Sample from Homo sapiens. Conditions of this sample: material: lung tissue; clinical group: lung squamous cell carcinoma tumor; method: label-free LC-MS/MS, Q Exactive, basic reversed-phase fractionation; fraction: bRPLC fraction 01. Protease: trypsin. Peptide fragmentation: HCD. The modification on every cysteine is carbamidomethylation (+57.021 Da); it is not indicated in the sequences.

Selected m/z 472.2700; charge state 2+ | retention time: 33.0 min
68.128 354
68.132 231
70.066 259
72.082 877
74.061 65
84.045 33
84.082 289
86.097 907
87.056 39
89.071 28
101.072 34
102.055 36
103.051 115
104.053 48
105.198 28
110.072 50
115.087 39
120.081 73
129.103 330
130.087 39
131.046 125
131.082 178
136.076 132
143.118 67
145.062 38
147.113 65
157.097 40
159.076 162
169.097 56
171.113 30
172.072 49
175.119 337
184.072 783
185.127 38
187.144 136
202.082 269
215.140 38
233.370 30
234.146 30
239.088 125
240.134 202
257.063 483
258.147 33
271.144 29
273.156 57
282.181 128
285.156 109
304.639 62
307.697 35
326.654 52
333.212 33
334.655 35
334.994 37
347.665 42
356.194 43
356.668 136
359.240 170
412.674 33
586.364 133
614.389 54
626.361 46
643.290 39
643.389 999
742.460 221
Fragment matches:
175.119	y_1 +R
359.240	y_3 +AL
586.364	y_5 +NL
643.389	y_6 +G
742.460	y_7 +V
131.046	b_1 +[Carbamyl]-S
202.082	b_2 +A
626.361	y_6-NH3
184.072	b_2-H2O
103.051	a_1
273.156	a_3
129.103	internal VG-CO
143.118	internal AV-CO
157.097	internal VG
171.113	internal AV
172.072	internal GN
185.127	internal LA
285.156	internal GNL
356.194	internal GNLA
72.082	imm. V
86.097	imm. L/I
87.056	imm. N
Proposed peptide: [Carbamyl]-SAVGNLALR
Assignment confidence: 99%
Theoretical neutral mass: 942.5247 Da; Mass error: +0.8 ppm; Intensity explained: 59%; Backbone bonds with an ion: 6 of 8; Taxon: Homo sapiens; Observed mass: 942.525 Da; Order not shown by the fragments: N5-L6, A7-L8